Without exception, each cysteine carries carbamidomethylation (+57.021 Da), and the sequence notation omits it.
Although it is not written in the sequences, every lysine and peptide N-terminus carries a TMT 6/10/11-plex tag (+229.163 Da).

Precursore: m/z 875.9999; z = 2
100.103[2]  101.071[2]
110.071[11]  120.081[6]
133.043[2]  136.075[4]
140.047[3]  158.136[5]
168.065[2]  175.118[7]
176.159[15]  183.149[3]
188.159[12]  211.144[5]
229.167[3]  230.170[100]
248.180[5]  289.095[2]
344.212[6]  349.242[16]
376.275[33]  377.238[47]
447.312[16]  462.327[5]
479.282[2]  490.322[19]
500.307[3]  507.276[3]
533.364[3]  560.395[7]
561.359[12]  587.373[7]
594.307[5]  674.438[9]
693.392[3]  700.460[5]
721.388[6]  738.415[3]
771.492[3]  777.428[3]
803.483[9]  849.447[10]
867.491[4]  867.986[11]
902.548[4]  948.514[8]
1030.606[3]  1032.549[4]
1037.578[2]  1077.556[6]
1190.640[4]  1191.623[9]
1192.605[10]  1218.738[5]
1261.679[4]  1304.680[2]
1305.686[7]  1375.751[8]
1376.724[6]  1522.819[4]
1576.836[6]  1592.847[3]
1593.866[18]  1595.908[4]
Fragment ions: y1 +K (376.275), y2 +A (447.312), y3 +L (560.395), y4 +N (674.438), y5 +E (803.483), y6 +V (902.548), y7 +Q (1030.606), y8 +C (1190.640), y9 +A (1261.679), b1 +F (377.238), b2 +L (490.322), b3 +A (561.359), b4 +C (721.388), b5 +Q (849.447), b6 +V (948.514), b7 +E (1077.556), b9 +NL (1304.680), a1 (349.242), a2 (462.327), a3 (533.364), a4 (693.392), prec-NH3(2+) (867.491), CQ internal (289.095), immonium Q (101.071), immonium F (120.081), immonium C(cam) (133.043), intact tag (230.170)
Proposed peptides:
  FLACQVENLAK	99%
Theoretical neutral mass: 1749.9853 Da
Bonds covered: 10 of 10
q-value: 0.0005
Measured neutral mass: 1749.985 Da
Residues whose order the peaks leave open: none

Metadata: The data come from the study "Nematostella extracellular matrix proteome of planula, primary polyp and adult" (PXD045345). The sample derives from Nematostella vectensis. Recorded for this sample: material: decellularized mesoglea (extracellular matrix). Cleaved with trypsin. Run on Q Exactive.